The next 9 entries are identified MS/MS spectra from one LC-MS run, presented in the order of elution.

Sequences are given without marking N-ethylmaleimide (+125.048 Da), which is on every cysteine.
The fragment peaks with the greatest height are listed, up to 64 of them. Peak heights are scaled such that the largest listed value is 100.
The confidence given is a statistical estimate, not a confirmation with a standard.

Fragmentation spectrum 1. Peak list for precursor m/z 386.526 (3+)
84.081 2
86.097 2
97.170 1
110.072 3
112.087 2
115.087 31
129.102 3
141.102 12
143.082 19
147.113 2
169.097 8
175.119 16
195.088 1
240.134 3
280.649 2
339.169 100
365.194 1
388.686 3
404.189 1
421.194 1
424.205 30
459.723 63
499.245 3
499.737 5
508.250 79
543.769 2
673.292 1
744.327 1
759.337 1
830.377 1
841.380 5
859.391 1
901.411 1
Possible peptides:
1) AAPAASERNDR (prob. 0.99)
Elemental formula: C45H76N18O18
Monoisotopic mass: 1156.5585 Da
Species: Drosophila melanogaster
Order not fixed by the main ion series: S6-E7, N9-D10
Peak labels: immonium R-NH3 = 112.09 | a(2) = 115.09 | internal-AP-CO = 141.10 | b(2) = 143.08 | internal-AP = 169.10 | y(1) = 175.12 | b(3) = 240.13 | y(4)(2+) = 280.65 | y(9)(3+) = 339.17 | y(6)(2+) = 388.69 | y(3) = 404.19 | y(7)(2+) = 424.21 | y(8)(2+) = 459.72 | y(9)-H2O(2+) = 499.25 | y(9)-NH3(2+) = 499.74 | y(9)(2+) = 508.25 | y(10)(2+) = 543.77 | y(6)-NH3 = 759.34 | y(7)-NH3 = 830.38 | y(8)-NH3 = 901.41

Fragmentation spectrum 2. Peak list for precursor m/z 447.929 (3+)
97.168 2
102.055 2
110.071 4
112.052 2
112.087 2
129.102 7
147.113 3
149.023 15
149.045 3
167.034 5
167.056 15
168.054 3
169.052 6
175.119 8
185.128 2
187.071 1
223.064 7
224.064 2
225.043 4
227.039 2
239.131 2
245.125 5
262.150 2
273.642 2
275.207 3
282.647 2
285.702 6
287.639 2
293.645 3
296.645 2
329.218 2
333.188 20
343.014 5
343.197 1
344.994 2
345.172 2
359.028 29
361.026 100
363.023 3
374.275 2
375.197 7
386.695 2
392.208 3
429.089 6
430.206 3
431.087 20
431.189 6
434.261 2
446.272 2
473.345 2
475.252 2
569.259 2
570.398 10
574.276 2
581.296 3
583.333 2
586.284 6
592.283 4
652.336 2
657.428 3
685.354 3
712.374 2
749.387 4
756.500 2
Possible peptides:
1) KEEAQVSPVVKK (prob. 0.90)
Elemental formula: C59H104N16O19
Monoisotopic mass: 1340.7664 Da
Species: Drosophila melanogaster
Order not fixed by the main ion series: K1-Q5
Peak labels: immonium E = 102.06 | y(1)-H2O = 129.10 | y(1) = 147.11 | y(2) = 275.21 | y(5)(2+) = 285.70 | b(5)(2+) = 293.65 | y(6)(2+) = 329.22 | y(3) = 374.28 | b(7)(2+) = 386.70 | y(4) = 473.35 | b(5)-NH3 = 569.26 | y(5) = 570.40 | b(5) = 586.28 | y(6) = 657.43 | b(6) = 685.35 | y(7) = 756.50

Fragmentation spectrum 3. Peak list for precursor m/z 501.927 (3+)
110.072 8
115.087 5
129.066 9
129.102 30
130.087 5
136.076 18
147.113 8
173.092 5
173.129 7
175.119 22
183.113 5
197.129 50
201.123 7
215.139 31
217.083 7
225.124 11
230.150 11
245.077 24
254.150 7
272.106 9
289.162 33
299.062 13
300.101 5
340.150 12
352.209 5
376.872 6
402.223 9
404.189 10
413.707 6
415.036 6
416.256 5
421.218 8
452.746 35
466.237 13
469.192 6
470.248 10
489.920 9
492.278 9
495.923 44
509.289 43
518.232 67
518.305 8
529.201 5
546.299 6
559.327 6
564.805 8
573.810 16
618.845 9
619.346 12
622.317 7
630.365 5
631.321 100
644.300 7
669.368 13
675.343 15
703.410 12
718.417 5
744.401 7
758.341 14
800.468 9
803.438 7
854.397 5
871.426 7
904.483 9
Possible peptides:
1) EIDEITKEENKR (prob. 0.99)
Elemental formula: C62H106N18O25
Monoisotopic mass: 1502.7577 Da
Species: Drosophila melanogaster
Order not fixed by the main ion series: E1-I2, E9-K11
Peak labels: y(1) = 175.12 | a(2) = 215.14 | internal-DE-CO = 217.08 | b(2)-H2O = 225.12 | internal-TK = 230.15 | internal-DE = 245.08 | b(3)-H2O = 340.15 | y(6)(2+) = 402.22 | y(10)(3+) = 421.22 | y(7)(2+) = 452.75 | b(4)-H2O = 469.19 | precursor-H2O(3+) = 495.92 | y(8)(2+) = 509.29 | y(4) = 546.30 | y(9)-H2O(2+) = 564.81 | y(9)(2+) = 573.81 | y(10)-H2O(2+) = 622.32 | y(10)(2+) = 631.32 | y(5) = 675.34 | y(6) = 803.44 | y(7) = 904.48

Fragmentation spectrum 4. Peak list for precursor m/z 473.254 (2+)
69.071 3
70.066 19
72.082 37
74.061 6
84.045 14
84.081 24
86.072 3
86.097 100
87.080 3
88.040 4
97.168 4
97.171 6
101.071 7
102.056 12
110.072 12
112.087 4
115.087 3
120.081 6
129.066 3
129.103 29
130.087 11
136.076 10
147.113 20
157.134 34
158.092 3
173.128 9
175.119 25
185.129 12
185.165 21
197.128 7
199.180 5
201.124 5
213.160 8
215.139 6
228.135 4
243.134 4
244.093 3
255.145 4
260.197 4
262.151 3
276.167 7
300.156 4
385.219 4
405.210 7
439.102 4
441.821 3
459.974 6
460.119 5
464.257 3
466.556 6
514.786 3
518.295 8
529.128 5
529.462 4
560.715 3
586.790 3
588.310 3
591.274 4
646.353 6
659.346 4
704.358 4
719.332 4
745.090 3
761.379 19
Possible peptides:
1) ALDQIETR (prob. 0.99)
Elemental formula: C39H68N12O15
Monoisotopic mass: 944.4927 Da
Species: Drosophila melanogaster
Order not fixed by the main ion series: A1-L2
Peak labels: immonium T = 74.06 | immonium E-H2O = 84.05 | immonium L/I = 86.10 | immonium D = 88.04 | immonium Q = 101.07 | immonium E = 102.06 | immonium R-NH3 = 112.09 | a(2) = 157.13 | y(1)-NH3 = 158.09 | y(1) = 175.12 | b(2) = 185.13 | y(2) = 276.17 | b(3) = 300.16 | y(3) = 405.21 | y(4) = 518.30 | y(5) = 646.35 | y(6) = 761.38

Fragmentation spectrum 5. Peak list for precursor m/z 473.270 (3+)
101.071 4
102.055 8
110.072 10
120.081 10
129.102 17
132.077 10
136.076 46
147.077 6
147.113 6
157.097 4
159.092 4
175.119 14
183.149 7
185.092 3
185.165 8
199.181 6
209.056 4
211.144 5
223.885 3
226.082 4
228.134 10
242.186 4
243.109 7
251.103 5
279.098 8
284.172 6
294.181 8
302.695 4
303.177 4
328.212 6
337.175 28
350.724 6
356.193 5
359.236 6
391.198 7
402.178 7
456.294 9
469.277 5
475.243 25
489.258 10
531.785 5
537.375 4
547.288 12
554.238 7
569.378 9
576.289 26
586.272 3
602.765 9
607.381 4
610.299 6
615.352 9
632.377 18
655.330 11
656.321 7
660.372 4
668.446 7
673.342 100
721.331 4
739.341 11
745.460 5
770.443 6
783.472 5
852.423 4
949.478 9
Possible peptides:
1) IKVQYLPSWQR (prob. 0.99)
Elemental formula: C67H104N18O16
Monoisotopic mass: 1416.7878 Da
Species: Drosophila melanogaster
Order not fixed by the main ion series: I1-K2, V3-Y5
Peak labels: immonium Q = 101.07 | immonium Y = 136.08 | internal-PS-CO = 157.10 | immonium W = 159.09 | y(1) = 175.12 | internal-LP-CO = 183.15 | internal-PS = 185.09 | internal-LP = 211.14 | internal-VQ = 228.13 | b(2) = 242.19 | y(2) = 303.18 | y(5)(2+) = 337.18 | internal-VQY = 391.20 | internal-SWQ = 402.18 | y(3) = 489.26 | y(4) = 576.29 | b(5)-NH3 = 615.35 | b(5) = 632.38 | y(5)-H2O = 655.33 | y(5)-NH3 = 656.32 | y(5) = 673.34 | b(6) = 745.46

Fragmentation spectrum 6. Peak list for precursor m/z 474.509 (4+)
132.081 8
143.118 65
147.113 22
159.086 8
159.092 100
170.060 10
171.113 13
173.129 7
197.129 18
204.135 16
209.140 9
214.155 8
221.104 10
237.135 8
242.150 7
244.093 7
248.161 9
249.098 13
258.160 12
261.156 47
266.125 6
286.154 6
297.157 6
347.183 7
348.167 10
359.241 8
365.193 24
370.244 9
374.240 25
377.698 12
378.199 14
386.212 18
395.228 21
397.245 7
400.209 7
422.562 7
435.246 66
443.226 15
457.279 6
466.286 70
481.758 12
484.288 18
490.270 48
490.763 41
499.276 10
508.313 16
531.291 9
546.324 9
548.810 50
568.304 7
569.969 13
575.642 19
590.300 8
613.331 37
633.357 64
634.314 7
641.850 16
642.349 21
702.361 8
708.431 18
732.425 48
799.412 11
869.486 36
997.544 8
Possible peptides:
1) GLKANEWVQHVSATLGGK (prob. 0.99)
Elemental formula: C84H135N25O25
Monoisotopic mass: 1894.0061 Da
Species: Drosophila melanogaster
Order not fixed by the main ion series: G1-L2, K3-A4, A13-T14
Peak labels: a(2) = 143.12 | y(1) = 147.11 | immonium W = 159.09 | b(2) = 171.11 | y(2) = 204.14 | internal-HV-CO = 209.14 | internal-HV = 237.14 | internal-NE = 244.09 | internal-WV-CO = 258.16 | y(3) = 261.16 | internal-QH = 266.13 | internal-WV = 286.15 | internal-VQH = 365.19 | b(4) = 370.24 | y(4) = 374.24 | b(7)(2+) = 400.21 | y(9)(2+) = 435.25 | internal-KANE = 443.23 | y(5)-H2O = 457.28 | b(5) = 484.29 | y(10)-H2O(2+) = 490.27 | y(10)-NH3(2+) = 490.76 | y(10)(2+) = 499.28 | y(6) = 546.32 | y(11)(2+) = 548.81 | y(16)(3+) = 575.64 | b(6) = 613.33 | y(7) = 633.36 | y(12)(2+) = 641.85 | y(12)(2+)+i = 642.35 | b(13)-NH3(2+) = 702.36 | y(8) = 732.43 | b(7) = 799.41 | y(9) = 869.49 | y(10) = 997.54

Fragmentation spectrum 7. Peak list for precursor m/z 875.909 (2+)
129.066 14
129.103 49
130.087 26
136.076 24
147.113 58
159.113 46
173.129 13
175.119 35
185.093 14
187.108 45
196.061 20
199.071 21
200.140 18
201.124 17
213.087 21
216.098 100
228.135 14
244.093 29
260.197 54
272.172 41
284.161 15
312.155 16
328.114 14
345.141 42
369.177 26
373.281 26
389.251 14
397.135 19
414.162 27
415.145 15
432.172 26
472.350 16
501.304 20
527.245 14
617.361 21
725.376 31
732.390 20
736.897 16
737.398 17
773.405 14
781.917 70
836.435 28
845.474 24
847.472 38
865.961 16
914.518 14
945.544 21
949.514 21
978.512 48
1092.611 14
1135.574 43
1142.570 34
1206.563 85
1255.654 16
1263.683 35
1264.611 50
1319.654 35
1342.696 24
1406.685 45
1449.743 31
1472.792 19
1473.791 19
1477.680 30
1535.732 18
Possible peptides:
1) TNESLCMNNM[Oxidation]VILK (prob. 0.98)
Elemental formula: C72H123N19O25S3
Monoisotopic mass: 1749.8100 Da
Species: Drosophila melanogaster
Order not fixed by the main ion series: T1-N2, N8-M10
Peak labels: y(1)-H2O = 129.10 | y(1)-NH3 = 130.09 | y(1) = 147.11 | b(2)-NH3 = 199.07 | b(2) = 216.10 | y(2) = 260.20 | b(3)-NH3 = 328.11 | b(3) = 345.14 | y(3) = 373.28 | b(4)-H2O = 414.16 | b(4)-NH3 = 415.15 | b(4) = 432.17 | y(4) = 472.35 | b(5)-H2O = 527.25 | y(7) = 847.47 | y(8)-CH4SO = 914.52 | y(8) = 978.51 | y(9)-CH4SO = 1142.57 | y(9) = 1206.56 | y(10)-CH4SO = 1255.65 | y(10) = 1319.65 | y(11)-CH4SO = 1342.70 | y(11) = 1406.69 | y(12) = 1535.73
Likely also present: SVLGEGNFVLDVENKK [z=2] - b(2) = 187.11 | y(3) = 389.25 | y(5) = 617.36 | y(6) = 732.39 | y(7) = 845.47

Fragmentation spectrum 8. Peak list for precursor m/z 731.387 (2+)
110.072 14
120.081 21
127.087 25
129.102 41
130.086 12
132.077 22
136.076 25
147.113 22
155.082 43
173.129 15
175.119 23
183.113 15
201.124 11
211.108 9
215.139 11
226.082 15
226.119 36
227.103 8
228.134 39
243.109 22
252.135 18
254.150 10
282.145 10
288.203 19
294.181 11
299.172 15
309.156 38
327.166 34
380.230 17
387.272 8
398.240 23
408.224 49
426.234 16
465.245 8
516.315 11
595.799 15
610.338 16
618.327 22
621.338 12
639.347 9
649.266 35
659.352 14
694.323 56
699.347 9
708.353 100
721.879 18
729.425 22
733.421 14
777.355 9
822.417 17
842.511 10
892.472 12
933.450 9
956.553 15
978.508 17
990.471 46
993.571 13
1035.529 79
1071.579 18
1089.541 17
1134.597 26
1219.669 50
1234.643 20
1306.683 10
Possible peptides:
1) NQPEFLSSGLTLR (prob. 0.90)
Elemental formula: C64H104N18O21
Monoisotopic mass: 1460.7623 Da
Species: Drosophila melanogaster
Order not fixed by the main ion series: N1-Q2, P3-E4, F5-L6, S7-T11
Peak labels: immonium F = 120.08 | y(1) = 175.12 | b(2)-NH3 = 226.08 | b(2) = 243.11 | y(2) = 288.20 | y(11)(2+) = 610.34 | y(7) = 733.42 | y(9) = 993.57 | y(11) = 1219.67

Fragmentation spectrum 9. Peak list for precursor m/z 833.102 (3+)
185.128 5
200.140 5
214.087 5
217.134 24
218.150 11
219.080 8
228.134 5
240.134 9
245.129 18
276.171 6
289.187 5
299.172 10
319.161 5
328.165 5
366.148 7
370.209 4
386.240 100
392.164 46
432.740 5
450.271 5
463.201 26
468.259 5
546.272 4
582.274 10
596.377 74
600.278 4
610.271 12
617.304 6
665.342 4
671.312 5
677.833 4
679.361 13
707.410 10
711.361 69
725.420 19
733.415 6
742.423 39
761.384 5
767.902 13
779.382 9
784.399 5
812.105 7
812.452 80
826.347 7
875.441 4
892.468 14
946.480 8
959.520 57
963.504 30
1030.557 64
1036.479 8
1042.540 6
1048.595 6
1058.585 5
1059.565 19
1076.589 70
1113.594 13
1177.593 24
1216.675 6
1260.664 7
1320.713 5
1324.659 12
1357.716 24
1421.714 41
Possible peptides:
1) FKNGFANLALPFM[Oxidation]AFSEPLPAAK (prob. 0.99)
Elemental formula: C119H177N27O30S
Monoisotopic mass: 2496.2875 Da
Species: Drosophila melanogaster
Order not fixed by the main ion series: F1-K2, N3-A6, P18-L19, A22-K23
Peak labels: internal-LA = 185.13 | y(2)-H2O = 200.14 | internal-PF-CO = 217.13 | y(2) = 218.15 | internal-M[Oxidation]A = 219.08 | internal-NL = 228.13 | internal-PAA = 240.13 | internal-PF = 245.13 | b(2) = 276.17 | y(3) = 289.19 | internal-ANL = 299.17 | internal-FM[Oxidation]A = 366.15 | internal-ANLA = 370.21 | y(4) = 386.24 | internal-PFM[Oxidation] = 392.16 | internal-PLPAA = 450.27 | internal-PFM[Oxidation]A = 463.20 | y(6) = 596.38 | internal-PFM[Oxidation]AF = 610.27 | b(6) = 665.34 | y(13)-CH4SO(2+) = 679.36 | y(7)-H2O = 707.41 | y(13)(2+) = 711.36 | y(7) = 725.42 | y(14)(2+) = 767.90 | b(7) = 779.38 | y(8) = 812.45 | b(8)-NH3 = 875.44 | b(8) = 892.47 | b(9)-NH3 = 946.48 | y(9) = 959.52 | b(9) = 963.50 | y(10) = 1030.56 | a(10) = 1048.60 | b(10)-H2O = 1058.59 | b(10)-NH3 = 1059.57 | b(10) = 1076.59 | y(11)-CH4SO = 1113.59 | y(11) = 1177.59 | y(12)-CH4SO = 1260.66 | b(12) = 1320.71 | y(12) = 1324.66 | y(13)-CH4SO = 1357.72 | y(13) = 1421.71

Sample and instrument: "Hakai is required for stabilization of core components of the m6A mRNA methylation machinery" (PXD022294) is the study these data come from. The sample analysed here came from Drosophila melanogaster. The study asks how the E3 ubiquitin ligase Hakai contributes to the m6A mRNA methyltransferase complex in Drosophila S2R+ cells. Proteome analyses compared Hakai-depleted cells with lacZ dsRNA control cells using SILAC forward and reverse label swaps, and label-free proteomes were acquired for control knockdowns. Recorded for this sample: strain: S2R+; material: cells; genotype: control knockdown (lacZ dsRNA). The protein sample was treated with trypsin for digestion. MS/MS on Q Exactive Plus, fragmentation by HCD.